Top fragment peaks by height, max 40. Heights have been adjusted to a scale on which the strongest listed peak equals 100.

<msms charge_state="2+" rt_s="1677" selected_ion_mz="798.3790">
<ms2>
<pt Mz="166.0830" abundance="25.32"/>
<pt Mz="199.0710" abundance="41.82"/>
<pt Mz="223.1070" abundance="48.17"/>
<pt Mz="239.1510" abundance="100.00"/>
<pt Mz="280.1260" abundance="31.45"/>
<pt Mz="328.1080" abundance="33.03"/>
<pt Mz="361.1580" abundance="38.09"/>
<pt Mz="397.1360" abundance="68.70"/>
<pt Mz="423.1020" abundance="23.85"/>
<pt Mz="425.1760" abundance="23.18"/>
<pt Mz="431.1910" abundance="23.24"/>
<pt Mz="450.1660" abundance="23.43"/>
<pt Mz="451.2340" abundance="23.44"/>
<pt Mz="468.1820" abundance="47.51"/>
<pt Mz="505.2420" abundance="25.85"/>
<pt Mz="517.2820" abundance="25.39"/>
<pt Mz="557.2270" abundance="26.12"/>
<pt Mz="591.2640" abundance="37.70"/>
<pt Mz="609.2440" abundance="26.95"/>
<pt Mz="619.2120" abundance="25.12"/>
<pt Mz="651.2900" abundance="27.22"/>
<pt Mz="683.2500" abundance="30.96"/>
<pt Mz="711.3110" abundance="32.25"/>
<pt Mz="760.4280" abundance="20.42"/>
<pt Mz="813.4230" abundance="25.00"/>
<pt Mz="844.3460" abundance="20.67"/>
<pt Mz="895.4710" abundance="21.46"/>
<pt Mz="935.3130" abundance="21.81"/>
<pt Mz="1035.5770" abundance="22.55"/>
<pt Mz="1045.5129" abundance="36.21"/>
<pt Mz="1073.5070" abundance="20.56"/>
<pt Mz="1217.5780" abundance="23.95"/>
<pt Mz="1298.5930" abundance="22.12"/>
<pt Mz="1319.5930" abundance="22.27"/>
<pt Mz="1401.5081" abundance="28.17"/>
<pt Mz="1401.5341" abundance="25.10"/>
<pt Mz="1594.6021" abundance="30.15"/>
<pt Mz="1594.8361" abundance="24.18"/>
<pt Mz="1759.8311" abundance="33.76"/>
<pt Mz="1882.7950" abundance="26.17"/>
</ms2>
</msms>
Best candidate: (-17.03)-QSESAQSKMLSGVGGF - 99%
PTMs: cyclisation to pyroglutamate on the N-terminus
Molecular formula: C67H106N18O25S
Explained intensity: 36%
Bonds covered: 8 of 15
Protein match: HLA class II histocompatibility antigen, DR beta 5 chain (HLA-DRB5, Q30154)
Residues: 220-235
Precursor neutral mass: 1594.743 Da
Stretches of unproven order: Q1-S2, S4-S7, K8-L10, S11-G12
Fragment assignments:
y1: 166.0830
y2: 223.1070
y3: 280.1260
y9: 895.4710
b2: 199.0710
b3: 328.1080
b10: 1073.5070
b12: 1217.5780
y6-H2O: 505.2420
b4-H2O: 397.1360
b5-H2O: 468.1820
b7-H2O: 683.2500
b13-H2O: 1298.5930

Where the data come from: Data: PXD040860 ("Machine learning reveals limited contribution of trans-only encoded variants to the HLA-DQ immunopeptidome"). Taxonomy: Homo sapiens. Keep in mind that nobody digested this sample with a protease before measuring it. The peptides were measured on TripleTOF 5600.